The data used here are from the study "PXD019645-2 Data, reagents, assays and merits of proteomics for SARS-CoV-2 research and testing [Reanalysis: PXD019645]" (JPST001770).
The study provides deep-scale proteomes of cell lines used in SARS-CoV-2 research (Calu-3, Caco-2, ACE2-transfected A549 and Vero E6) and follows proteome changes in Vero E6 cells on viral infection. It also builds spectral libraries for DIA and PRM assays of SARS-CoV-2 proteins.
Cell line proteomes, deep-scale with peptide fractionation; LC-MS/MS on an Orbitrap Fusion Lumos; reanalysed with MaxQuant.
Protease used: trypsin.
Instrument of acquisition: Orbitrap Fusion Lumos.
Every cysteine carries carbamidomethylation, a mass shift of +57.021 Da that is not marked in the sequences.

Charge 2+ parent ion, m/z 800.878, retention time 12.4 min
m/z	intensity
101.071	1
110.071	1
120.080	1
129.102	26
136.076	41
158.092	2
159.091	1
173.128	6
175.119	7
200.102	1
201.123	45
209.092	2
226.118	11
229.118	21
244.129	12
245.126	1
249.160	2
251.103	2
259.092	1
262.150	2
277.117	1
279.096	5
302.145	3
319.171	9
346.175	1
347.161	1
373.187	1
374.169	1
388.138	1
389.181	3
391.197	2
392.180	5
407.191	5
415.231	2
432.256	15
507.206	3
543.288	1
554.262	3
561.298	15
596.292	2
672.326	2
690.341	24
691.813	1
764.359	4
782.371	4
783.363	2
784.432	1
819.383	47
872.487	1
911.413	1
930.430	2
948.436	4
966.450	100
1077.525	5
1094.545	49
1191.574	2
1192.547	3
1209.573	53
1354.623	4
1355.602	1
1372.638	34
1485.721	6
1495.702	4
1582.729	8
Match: DLYDKFEEELGSR, 0.99
Molecular formula: C70H105N17O26
Monoisotopic mass: 1599.7417 Da
Share of listed intensity explained: 87%
Backbone bonds with an ion: 12 of 12
Precursor neutral mass: 1599.741 Da
Order taken from the database: none
Peaks accounted for: 175.119 [y1], 262.150 [y2], 319.171 [y3], 432.256 [y4], 561.298 [y5], 690.341 [y6], 819.383 [y7], 966.450 [y8], 1094.545 [y9], 1209.573 [y10], 1372.638 [y11], 1485.721 [y12], 229.118 [b2], 392.180 [b3], 507.206 [b4], 782.371 [b6], 911.413 [b7], 158.092 [y1-NH3], 245.126 [y2-NH3], 302.145 [y3-NH3], 415.231 [y4-NH3], 543.288 [y5-H2O], 672.326 [y6-H2O], 948.436 [y8-H2O], 1077.525 [y9-NH3], 1192.547 [y10-NH3], 1354.623 [y11-H2O], 1355.602 [y11-NH3], 374.169 [b3-H2O], 764.359 [b6-H2O], 201.123 [a2], 244.129 [DK internal], 251.103 [YD-CO internal], 259.092 [EE internal], 277.117 [FE internal], 279.096 [YD internal], 388.138 [EEE internal], 391.197 [DKF internal], 407.191 [YDK internal], 554.262 [YDKF internal], 120.080 [imm. F], 136.076 [imm. Y]